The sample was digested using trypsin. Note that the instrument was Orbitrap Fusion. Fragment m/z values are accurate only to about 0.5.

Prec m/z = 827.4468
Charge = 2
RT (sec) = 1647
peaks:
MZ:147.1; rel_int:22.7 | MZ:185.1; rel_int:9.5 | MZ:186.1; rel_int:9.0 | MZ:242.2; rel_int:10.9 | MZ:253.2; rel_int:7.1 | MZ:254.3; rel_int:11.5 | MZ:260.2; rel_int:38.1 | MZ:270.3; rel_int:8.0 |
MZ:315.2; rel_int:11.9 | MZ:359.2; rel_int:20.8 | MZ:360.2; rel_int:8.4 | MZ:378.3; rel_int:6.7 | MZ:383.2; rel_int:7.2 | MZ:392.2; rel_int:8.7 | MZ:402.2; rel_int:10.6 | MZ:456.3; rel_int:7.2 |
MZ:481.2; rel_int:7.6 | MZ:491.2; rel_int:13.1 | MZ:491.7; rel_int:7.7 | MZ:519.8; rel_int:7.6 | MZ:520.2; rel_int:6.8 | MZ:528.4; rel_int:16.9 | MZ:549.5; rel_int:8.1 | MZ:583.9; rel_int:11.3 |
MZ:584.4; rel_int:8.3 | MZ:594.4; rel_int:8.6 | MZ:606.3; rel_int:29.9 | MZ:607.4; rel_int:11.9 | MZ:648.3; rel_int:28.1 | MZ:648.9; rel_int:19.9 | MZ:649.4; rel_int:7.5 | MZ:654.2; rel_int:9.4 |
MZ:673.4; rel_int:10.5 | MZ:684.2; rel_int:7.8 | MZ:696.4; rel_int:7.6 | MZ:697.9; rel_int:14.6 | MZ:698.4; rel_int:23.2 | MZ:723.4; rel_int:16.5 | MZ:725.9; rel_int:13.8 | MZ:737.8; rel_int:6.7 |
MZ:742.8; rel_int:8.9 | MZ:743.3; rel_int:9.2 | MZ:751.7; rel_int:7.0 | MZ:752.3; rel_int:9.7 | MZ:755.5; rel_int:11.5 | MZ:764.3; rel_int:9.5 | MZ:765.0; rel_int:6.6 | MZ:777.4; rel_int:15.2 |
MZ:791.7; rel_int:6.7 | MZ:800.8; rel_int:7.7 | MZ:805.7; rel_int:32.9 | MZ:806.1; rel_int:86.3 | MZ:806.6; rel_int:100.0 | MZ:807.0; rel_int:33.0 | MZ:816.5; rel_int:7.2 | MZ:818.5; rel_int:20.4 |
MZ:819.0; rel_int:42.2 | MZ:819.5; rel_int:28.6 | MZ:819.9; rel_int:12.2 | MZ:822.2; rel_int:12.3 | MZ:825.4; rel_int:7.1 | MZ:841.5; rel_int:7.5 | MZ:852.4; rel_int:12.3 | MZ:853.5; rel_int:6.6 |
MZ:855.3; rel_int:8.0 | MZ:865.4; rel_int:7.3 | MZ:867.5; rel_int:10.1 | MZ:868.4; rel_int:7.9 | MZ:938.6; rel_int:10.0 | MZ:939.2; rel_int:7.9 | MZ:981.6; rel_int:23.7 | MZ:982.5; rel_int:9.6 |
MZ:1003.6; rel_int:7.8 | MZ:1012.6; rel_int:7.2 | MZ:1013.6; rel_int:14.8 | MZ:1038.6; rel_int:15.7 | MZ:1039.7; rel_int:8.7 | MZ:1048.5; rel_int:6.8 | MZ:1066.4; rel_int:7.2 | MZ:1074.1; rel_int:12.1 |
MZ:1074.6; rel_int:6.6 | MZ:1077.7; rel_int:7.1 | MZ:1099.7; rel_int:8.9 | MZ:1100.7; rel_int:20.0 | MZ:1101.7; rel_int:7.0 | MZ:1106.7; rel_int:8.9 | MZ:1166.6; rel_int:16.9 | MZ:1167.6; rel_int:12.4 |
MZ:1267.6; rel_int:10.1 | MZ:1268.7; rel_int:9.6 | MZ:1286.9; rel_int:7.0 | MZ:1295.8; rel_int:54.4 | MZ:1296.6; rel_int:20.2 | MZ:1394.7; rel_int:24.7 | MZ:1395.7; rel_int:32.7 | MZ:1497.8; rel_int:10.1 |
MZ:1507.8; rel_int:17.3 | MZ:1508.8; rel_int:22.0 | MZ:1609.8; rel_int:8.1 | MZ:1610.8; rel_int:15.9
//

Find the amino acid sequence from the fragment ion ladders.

The precursor is at m/z 827.4468, its charge is 2+, and its neutral mass is 1652.879 Da.

The y series goes from the C-terminus, and its starting value is water plus a proton (19.018):
y1 147.1: +128.1 = K/Q
y2 260.2: +113.1 = L/I
y3 359.2: +99.0 = V
y? 673.4: +314.2 = tentatively K/Q + W, order unknown
y? 1497.8: +824.4 = a stretch of undetermined residues
The last y ion falls 156.1 short of MH+, which corresponds to R

b ladder, read from the N-terminal end, beginning with a proton (1.007):
b? 481.2: +480.2 = a stretch of undetermined residues
b? 594.4: +113.2 = L/I
b? 723.4: +129.0 = E
b? 852.4: +129.0 = E
b? 981.6: +129.2 = E
b? 1038.6: +57.0 = G
b? 1166.6: +128.0 = K/Q
b? 1295.8: +129.2 = E
b? 1394.7: +98.9 = V
b? 1507.8: +113.1 = L/I
MH+ - H2O - last b ion: 128.1 = K/Q

Joining the ladders at b 481.2 and y 1497.8: 324.1 = a stretch of undetermined residues

These steps get as far as R<gap 324.1>LEEEG(K/Q)EVL(K/Q), leaving the gaps open. L is written for L/I.

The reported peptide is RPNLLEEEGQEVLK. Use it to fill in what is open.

324.1 Da is PNL, whose residues add up to 324.180.
Its calculated mass is 1652.873 Da, and the precursor gives 1652.879.

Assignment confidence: 0.99
Ion assignments:
y1	147.1
y2-18	242.2
y2	260.2
y3	359.2
b4	481.2
b8^2	491.2
b9^2	519.8
b10^2	583.9
b5	594.4
b11^2	648.3
y6	673.4
b12^2	697.9
b6	723.4
p-18^2	818.5
b7	852.4
b7 iso1	853.5
b8	981.6
b8 iso1	982.5
b9	1038.6
b9 iso1	1039.7
b10	1166.6
b10 iso1	1167.6
a11	1267.6
b11	1295.8
b11 iso1	1296.6
b12	1394.7
y13	1497.8
b13	1507.8